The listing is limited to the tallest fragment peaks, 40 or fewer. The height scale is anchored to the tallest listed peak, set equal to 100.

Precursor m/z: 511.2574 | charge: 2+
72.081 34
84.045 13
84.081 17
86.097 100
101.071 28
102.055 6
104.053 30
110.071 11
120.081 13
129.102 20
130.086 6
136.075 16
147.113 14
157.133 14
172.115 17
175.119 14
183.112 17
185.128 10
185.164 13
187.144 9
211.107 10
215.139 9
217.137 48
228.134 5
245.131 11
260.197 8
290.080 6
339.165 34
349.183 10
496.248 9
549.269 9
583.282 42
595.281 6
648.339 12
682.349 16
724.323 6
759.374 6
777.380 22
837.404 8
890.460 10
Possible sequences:
1. MLEVC[+57.0215]ELK - 99%
Modified residues: carbamidomethylation on C5; Molecular formula: C43H76N10O14S2; Calculated mass: 1020.4984 Da; Mass error: +1.8 ppm; Matched intensity: 54%; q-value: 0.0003; Protein match: Phosphatidylinositol-3-phosphate phosphatase MTMR7 (Mtmr7, Q9Z2C9); Position in protein: 286-293; Observed mass: 1020.500 Da; Stretches of unproven order: C5-E6
What each peak is:
72.081 34 Imm-V
84.045 13 Imm-E-H2O
84.081 17 Imm-K-NH3
86.097 100 Imm-L/I
101.071 28 ?
102.055 6 Imm-E
104.053 30 Imm-M
110.071 11 ?
120.081 13 ?
129.102 20 y1-H2O+
130.086 6 y1-NH3+
136.075 16 ?
147.113 14 y1+
157.133 14 ?
172.115 17 ?
175.119 14 ?
183.112 17 ?
185.128 10 ?
185.164 13 ?
187.144 9 ?
211.107 10 ?
215.139 9 ?
217.137 48 a2+
228.134 5 ?
245.131 11 b2+
260.197 8 y2+
290.080 6 internal C[+57.0215]E
339.165 34 ?
349.183 10 ?
496.248 9 ?
549.269 9 y4+
583.282 42 ?
595.281 6 ?
648.339 12 y5+
682.349 16 ?
724.323 6 ?
759.374 6 y6-H2O+
777.380 22 y6+
837.404 8 ?
890.460 10 y7+

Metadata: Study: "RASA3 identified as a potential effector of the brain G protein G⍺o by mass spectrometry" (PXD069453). The specimen is from Mus musculus. Sample conditions: material: whole brain lysate immunoprecipitate; treatment: anti-Gαo IP, GDP; dose: 100 µM nucleotide; extract: gel plug in-gel tryptic digest. The protease used was trypsin. Spectra from Q Exactive Plus.